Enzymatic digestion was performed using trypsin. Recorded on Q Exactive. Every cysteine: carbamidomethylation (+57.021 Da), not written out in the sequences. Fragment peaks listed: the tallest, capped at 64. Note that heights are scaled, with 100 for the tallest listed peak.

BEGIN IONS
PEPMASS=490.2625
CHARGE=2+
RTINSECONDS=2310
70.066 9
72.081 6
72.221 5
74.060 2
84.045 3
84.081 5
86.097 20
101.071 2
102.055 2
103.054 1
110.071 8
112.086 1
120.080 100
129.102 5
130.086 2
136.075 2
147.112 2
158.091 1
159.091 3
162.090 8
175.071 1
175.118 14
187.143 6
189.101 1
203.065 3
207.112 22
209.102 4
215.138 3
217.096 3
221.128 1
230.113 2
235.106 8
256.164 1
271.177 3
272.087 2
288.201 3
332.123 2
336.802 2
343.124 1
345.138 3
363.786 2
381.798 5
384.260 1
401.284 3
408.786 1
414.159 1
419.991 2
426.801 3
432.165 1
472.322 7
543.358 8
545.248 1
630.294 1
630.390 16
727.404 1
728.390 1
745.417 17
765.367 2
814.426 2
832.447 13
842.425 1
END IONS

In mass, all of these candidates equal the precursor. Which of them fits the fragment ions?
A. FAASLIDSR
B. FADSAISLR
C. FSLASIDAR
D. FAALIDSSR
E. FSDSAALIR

The answer is E, FSDSAALIR.

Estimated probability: 0.99
Ion assignments:
immonium F 120.080
a2 207.112
immonium L/I 86.097
y7 745.417
y6 630.390
y1 175.118
y8 832.447
b2 235.106
y5 543.358
y4 472.322
y3 401.284
y2-NH3 271.177
int(SD) 203.065
b2-H2O 217.096
y2 288.201
int(DSAA) 345.138
int(SAA) 230.113
b3-H2O 332.123
int(SD-CO) 175.071
immonium R-NH3 112.086
y3-NH3 384.260
y7-H2O 727.404
int(AAL) 256.164
y7-NH3 728.390
y1-NH3 158.091